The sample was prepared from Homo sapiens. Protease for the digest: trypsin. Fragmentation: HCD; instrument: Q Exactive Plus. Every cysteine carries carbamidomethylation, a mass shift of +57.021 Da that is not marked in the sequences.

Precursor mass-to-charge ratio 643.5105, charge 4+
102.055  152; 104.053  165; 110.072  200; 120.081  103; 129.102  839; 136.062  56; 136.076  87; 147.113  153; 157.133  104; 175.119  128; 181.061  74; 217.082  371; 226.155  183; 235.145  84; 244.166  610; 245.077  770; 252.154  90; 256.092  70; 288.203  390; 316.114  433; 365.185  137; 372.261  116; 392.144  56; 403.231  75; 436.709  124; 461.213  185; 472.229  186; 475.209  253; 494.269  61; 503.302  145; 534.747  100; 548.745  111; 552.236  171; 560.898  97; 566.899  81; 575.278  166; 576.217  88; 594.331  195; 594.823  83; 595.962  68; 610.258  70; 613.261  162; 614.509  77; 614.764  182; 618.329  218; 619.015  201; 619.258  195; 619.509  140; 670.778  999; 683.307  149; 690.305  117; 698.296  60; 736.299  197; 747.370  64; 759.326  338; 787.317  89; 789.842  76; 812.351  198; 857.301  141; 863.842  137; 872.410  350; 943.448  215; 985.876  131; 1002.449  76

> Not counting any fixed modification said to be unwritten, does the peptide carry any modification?
Yes. Modification entry: phosphorylation on S15.

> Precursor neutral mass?
The neutral mass is 2570.013 Da, from (m/z − 1.00728) × 4.

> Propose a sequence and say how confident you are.
GREGPGEEHFEDMAS(ph)DEDMKPK, probability 99%

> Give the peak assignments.
- 670.778: b12 2+
- 129.102: y1-H2O
- 244.166: y2
- 316.114: int GEE
- 475.209: b9 2+
- 618.329: y5
- 619.015: precursor-H3PO4 4+
- 110.072: imm. H
- 812.351: b8
- 736.299: b13 2+
- 226.155: y2-H2O
- 104.053: imm. M
- 613.261: b11 2+
- 147.113: y1
- 102.055: imm. E
- 683.307: b7
- 503.302: y4
- 365.185: y6-H2O 2+
- 863.842: b16-H3PO4 2+
- 985.876: b18-H3PO4 2+
- 372.261: y3
- 548.745: b10 2+
- 120.081: imm. F
- 252.154: y4 2+
- 1002.449: y9-H3PO4
- 747.370: y6
- 392.144: int FED

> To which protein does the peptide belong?
AT-rich interactive domain-containing protein 3A (ARID3A, Q99856), residues 105 to 126.

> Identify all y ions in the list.
y1, y2, y3, y4, y5 and y6.